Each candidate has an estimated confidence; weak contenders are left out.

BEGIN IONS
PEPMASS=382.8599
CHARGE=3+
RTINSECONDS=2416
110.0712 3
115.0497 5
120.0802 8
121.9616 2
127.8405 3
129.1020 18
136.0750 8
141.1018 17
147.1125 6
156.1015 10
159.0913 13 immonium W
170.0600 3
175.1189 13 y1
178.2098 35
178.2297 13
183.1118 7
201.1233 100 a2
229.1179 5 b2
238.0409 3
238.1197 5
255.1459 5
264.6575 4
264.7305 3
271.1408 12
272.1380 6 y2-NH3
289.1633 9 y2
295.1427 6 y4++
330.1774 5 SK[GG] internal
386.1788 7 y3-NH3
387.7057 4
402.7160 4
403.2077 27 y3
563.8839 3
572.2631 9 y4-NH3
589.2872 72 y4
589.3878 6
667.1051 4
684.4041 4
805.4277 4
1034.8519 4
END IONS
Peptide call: DISK[GG]WNNR
Estimated confidence: secure, 99%
Close rivals: none close
Chemical formula: C48H75N17O16
Species: Homo sapiens
Observed mass: 1145.558 Da
Residues whose order the peaks leave open: D1-I2, S3-K4

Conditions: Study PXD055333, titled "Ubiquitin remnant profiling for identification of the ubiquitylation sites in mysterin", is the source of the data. This sample is of Homo sapiens origin. Experimental condition: strain: HEK293T; material: cells; genotype: mysterin RING finger mutant (H4014N) overexpression; extract: K-ε-GG ubiquitin remnant peptide enrichment. The proteins underwent trypsin digestion. Note that the data were acquired on Orbitrap Fusion Lumos with HCD fragmentation.